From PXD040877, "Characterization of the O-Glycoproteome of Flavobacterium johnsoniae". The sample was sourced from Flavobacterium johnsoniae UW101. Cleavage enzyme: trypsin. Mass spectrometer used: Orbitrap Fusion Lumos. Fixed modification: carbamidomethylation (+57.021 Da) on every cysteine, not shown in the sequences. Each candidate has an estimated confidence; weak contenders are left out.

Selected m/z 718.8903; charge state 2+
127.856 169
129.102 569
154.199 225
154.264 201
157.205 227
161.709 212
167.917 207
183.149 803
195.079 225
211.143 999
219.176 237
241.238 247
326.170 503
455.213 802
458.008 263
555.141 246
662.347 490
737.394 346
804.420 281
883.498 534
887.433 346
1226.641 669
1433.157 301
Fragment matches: none made
Leading candidate: no reliable match